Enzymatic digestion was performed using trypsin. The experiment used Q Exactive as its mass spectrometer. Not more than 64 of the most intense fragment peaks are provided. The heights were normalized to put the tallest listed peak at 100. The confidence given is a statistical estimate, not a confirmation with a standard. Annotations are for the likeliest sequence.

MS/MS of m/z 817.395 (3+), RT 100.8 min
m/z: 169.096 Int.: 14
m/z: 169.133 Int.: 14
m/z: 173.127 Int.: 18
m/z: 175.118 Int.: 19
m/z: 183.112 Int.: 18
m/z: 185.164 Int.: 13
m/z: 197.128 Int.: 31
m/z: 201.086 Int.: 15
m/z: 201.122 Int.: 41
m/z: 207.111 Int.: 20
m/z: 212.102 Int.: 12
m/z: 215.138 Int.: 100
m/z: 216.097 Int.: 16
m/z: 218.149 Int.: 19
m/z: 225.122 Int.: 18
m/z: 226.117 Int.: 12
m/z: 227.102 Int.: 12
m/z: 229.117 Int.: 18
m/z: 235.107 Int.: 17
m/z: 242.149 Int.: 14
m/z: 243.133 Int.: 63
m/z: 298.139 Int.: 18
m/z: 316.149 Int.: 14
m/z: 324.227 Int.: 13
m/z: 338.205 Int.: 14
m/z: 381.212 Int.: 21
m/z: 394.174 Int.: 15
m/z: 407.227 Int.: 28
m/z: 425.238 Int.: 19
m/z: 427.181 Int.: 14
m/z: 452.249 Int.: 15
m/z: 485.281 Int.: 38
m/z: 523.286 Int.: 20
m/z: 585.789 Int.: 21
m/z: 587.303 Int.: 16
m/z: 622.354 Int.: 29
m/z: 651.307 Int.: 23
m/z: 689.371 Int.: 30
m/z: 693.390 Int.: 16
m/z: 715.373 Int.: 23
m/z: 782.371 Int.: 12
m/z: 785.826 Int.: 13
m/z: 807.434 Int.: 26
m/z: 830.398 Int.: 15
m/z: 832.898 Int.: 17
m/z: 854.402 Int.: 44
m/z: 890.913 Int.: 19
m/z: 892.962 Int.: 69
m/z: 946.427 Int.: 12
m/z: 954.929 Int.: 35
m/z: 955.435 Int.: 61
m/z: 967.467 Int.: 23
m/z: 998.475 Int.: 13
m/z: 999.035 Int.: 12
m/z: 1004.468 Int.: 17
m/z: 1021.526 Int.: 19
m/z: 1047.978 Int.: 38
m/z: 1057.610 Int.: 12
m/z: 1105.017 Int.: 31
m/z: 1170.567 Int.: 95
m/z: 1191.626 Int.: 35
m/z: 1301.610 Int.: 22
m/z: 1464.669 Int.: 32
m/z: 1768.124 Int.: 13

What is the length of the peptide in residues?
A total of 21 residues.

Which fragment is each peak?
175.118 y1, 485.281 y4, 715.373 y6, 830.398 y7, 1170.567 y10, 585.789 y10^2, 1301.610 y11, 651.307 y11^2, 1464.669 y12, 782.371 y13^2, 832.898 y14^2, 954.929 y16^2, 1004.468 y17^2, 1047.978 y18^2, 243.133 b2, 946.427 y16-NH3^2, 225.122 b2-H2O, 338.205 b3-H2O, 425.238 b4-H2O, 215.138 a2, 169.133 internal PV-CO, 173.127 internal LS-CO, 183.112 internal LS-H2O, 197.128 internal PV, 201.122 internal LS, 227.102 internal EP, 229.117 internal VE, 298.139 internal SVE-H2O, 316.149 internal SVE, 955.435 y16^2 iso1

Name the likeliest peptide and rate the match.
ELLSVEDTVYMPDKDTEPVNR (confidence 99%)

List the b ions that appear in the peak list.
b2.

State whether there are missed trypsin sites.
The peptide has 1, after K14.